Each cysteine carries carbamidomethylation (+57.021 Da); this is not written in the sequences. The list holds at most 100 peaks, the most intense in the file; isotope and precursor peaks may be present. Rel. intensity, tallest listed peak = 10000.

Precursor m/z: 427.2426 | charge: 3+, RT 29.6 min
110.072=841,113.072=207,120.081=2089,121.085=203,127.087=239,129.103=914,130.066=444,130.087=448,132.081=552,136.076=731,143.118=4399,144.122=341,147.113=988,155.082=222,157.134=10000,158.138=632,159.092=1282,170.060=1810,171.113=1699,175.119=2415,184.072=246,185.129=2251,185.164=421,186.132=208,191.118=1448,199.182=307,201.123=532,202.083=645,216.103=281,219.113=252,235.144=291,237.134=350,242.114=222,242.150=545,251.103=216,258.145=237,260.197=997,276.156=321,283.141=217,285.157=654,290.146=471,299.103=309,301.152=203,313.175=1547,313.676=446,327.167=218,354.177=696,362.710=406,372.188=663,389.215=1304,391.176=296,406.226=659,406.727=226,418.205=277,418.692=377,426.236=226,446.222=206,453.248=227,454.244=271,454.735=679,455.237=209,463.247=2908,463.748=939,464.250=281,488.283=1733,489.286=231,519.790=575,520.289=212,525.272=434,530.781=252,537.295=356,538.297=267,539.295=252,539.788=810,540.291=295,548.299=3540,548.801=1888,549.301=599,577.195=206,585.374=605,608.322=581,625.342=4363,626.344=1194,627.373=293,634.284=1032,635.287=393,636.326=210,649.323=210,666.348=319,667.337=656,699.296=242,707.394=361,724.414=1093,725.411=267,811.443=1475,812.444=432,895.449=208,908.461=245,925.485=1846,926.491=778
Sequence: ALGINSVHVVDR
Reliability: almost certain
Modifications: none | Formula: C55H94N18O17 | Calculated monoisotopic mass: 1278.7044 Da | Error: +1.2 ppm | Backbone bonds with an ion: 10 of 11 | From protein: Glucose-1-phosphatase (yihX, A0A6L9JLJ4)
Ions assigned: 110.072 -> immonium H, 143.118 -> int LG-CO, 144.122 -> int LG-CO isotope, 157.134 -> a2, 158.138 -> a2 isotope, 171.113 -> int LG, 175.119 -> y1, 184.072 -> int NS-H2O, 185.129 -> b2, 186.132 -> b2 isotope, 202.083 -> int NS, 237.134 -> int VH, 242.150 -> b3, 283.141 -> int NSV-H2O, 285.157 -> int GIN, 290.146 -> y2, 301.152 -> int NSV, 313.175 -> y5 2+, 313.676 -> y5 2+ isotope, 362.710 -> y6 2+, 372.188 -> y3-NH3, 389.215 -> y3, 406.226 -> y7 2+, 406.727 -> y7 2+ isotope, 454.244 -> y8-H2O 2+, 454.735 -> y8-NH3 2+, 455.237 -> y8-NH3 2+ isotope, 463.247 -> y8 2+, 463.748 -> y8 2+ isotope, 464.250 -> y8 2+ 2nd isotope, 488.283 -> y4, 489.286 -> y4 isotope, 519.790 -> y9 2+, 520.289 -> y9 2+ isotope, 539.788 -> y10-NH3 2+, 540.291 -> y10-NH3 2+ isotope, 548.299 -> y10 2+, 548.801 -> y10 2+ isotope, 549.301 -> y10 2+ 2nd isotope, 608.322 -> y5-NH3, 625.342 -> y5, 626.344 -> y5 isotope, 724.414 -> y6, 725.411 -> y6 isotope, 811.443 -> y7, 812.444 -> y7 isotope, 908.461 -> y8-NH3, 925.485 -> y8, 926.491 -> y8 isotope

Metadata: organism=Photorhabdus laumondii. Protease: trypsin. Spectrometer: Q Exactive.